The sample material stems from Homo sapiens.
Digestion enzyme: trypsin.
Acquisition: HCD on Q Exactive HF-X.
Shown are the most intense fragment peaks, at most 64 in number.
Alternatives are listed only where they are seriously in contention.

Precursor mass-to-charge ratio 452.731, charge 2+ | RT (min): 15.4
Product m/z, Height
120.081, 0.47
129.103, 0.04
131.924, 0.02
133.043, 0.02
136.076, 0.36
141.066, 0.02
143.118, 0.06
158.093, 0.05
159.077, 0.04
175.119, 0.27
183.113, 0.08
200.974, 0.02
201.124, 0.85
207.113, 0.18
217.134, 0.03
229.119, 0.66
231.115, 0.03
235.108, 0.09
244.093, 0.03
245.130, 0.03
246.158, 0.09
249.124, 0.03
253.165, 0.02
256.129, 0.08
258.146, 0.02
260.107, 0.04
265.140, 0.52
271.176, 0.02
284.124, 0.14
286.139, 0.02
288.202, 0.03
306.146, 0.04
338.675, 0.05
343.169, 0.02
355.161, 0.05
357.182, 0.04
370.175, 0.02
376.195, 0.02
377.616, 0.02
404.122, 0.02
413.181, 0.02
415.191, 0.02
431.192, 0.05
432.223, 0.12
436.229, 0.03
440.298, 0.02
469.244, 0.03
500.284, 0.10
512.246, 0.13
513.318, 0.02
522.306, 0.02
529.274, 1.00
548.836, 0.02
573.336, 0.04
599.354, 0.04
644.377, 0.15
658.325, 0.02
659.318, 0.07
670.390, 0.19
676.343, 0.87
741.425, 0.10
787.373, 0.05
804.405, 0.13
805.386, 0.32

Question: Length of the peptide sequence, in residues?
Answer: It has 7 residues.

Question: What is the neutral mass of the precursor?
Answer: 903.447 Da, which is the difference m/z − 1.00728 multiplied by 2.

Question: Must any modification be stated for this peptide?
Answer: Yes. To be listed: carbamidomethylation on E5.

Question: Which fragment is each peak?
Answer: 175.119 y1 | 246.158 y2 | 432.223 y3 | 529.274 y4 | 265.140 y4^2+ | 676.343 y5 | 338.675 y5^2+ | 805.386 y6 | 229.119 b2 | 158.093 y1-NH3 | 415.191 y3-NH3 | 512.246 y4-NH3 | 659.318 y5-NH3 | 787.373 y6-H2O | 201.124 a2 | 217.134 int(FP-CO) | 245.130 int(FP) | 256.129 int(PE[Carbamidomethyl]-CO) | 284.124 int(PE[Carbamidomethyl]) | 355.161 int(PE[Carbamidomethyl]A) | 413.181 int(FPE[Carbamidomethyl]-H2O) | 431.192 int(FPE[Carbamidomethyl]) | 120.081 immonium F

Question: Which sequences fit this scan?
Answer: VEFPE[Carbamidomethyl]AR - 90%

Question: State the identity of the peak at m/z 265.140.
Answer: At m/z 265.140 the ion is y4^2+, which denotes the last 4 residues (PEAR), charge 2+.

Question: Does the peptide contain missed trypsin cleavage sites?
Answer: There are none.